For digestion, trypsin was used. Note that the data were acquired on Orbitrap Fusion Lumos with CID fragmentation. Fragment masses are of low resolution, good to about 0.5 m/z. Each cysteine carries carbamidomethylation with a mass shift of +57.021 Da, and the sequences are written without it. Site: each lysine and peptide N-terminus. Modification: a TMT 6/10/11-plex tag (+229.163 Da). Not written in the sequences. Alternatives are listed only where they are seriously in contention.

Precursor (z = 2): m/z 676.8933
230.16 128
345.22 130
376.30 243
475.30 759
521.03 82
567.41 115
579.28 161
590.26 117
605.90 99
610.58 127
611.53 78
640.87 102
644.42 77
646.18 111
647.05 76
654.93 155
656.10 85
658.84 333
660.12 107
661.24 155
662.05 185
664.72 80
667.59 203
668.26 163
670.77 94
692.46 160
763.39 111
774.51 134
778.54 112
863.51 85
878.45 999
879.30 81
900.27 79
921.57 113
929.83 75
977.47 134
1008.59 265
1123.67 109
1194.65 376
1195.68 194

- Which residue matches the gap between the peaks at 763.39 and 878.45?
  The gap comes to 115.06. The residue that fits is aspartate (D), residue mass 115.03.

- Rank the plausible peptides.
  DSFLADVK, probability 99%

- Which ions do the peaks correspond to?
  376.30  y1 +K
475.30  y2 +V
590.26  y3 +D
774.51  y5 +LA
921.57  y6 +F
1008.59  y7 +S
345.22  b1 +D
579.28  b3 +SF
692.46  b4 +L
763.39  b5 +A
878.45  b6 +D
977.47  b7 +V
644.42  y4-NH3
879.30  b6 isotope